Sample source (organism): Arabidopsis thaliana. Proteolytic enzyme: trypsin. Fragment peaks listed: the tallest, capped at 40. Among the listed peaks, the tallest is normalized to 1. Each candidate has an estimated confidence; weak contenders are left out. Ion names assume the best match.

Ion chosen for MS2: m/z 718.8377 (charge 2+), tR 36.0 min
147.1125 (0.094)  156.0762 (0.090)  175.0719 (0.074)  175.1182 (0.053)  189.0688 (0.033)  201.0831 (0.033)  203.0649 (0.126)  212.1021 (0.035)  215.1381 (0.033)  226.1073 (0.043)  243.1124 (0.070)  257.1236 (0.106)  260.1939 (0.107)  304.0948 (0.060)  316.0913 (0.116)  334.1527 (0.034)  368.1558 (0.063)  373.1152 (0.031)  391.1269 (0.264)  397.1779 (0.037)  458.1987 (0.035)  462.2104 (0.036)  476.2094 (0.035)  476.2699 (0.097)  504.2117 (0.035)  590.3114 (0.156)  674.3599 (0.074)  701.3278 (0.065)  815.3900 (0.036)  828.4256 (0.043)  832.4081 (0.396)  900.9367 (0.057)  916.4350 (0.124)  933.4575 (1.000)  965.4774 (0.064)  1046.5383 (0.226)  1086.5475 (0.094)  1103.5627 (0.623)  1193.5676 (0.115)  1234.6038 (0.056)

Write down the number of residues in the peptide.
Residues: 13.

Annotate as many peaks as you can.
y_1 = 147.1125 | y_2 = 260.1939 | y_4 = 476.2699 | y_5 = 590.3114 | y_7 = 832.4081 | y_8 = 933.4575 | y_9 = 1046.5383 | y_10 = 1103.5627 | y_11 = 1234.6038 | b_2 = 203.0649 | b_4 = 391.1269 | b_5 = 504.2117 | y_7-NH3 = 815.3900 | y_8-NH3 = 916.4350 | y_10-NH3 = 1086.5475 | b_3-H2O = 316.0913 | b_4-H2O = 373.1152 | a_2 = 175.0719 | internal-MG = 189.0688 | internal-LT = 215.1381 | internal-TNQN = 458.1987

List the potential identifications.
DSMGLTNQNSELK (prob. 0.99)

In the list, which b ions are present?
b2, b4 and b5.

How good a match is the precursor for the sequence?
Calculation gives m/z 718.8379, hence an error of -0.3 ppm.

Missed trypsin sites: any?
Count: 0.

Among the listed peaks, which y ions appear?
y1, y2, y4, y5, y7, y8, y9, y10 and y11.